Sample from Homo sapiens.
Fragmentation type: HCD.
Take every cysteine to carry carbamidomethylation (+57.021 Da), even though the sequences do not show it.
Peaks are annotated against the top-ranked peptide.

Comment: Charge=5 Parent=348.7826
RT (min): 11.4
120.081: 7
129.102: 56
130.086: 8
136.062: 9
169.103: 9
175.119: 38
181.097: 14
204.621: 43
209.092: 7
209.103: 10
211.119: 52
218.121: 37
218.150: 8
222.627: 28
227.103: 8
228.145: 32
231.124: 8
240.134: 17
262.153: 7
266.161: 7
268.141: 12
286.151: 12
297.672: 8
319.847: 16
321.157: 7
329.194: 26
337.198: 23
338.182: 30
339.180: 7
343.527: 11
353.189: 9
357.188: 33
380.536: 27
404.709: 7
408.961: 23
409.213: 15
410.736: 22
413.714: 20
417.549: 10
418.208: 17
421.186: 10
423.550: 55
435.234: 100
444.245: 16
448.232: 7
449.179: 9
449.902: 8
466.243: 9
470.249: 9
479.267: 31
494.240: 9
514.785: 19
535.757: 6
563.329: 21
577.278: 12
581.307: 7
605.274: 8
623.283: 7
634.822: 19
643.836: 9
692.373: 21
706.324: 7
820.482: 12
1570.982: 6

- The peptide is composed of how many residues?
  Its length is 14 residues.

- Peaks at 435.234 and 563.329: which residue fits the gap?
  Measured gap 128.095 versus residue mass 128.095: a match to lysine (K).

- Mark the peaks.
  y1 +R (175.119) | y2 +Y (338.182) | y3 +P (435.234) | y3++ (218.121) | y4 +K (563.329) | y5 +E (692.373) | y6++ +K (410.736) | y7++ +H (479.267) | y7+++ (319.847) | y8++ +A (514.785) | y8+++ (343.527) | b2 +AR (228.145) | b3 +E (357.188) | y2-NH3 (321.157) | y3-NH3 (418.208) | y10-H2O++ (634.822) | b2-NH3 (211.119) | b3-H2O (339.180) | a3 (329.194) | int. EP-H2O (209.092) | int. AH (209.103) | int. EP (227.103) | int. HK (266.161) | int. RE-H2O (268.141) | int. RE (286.151) | int. AHK (337.198) | int. EAHK (466.243)

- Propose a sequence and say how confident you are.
  AREPEEAHKEKPYR (prob. 99%)

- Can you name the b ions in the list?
  b2 and b3.

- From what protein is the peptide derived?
  Polynucleotide 5'-hydroxyl-kinase NOL9 (NOL9, Q5SY16), residues 680 to 693.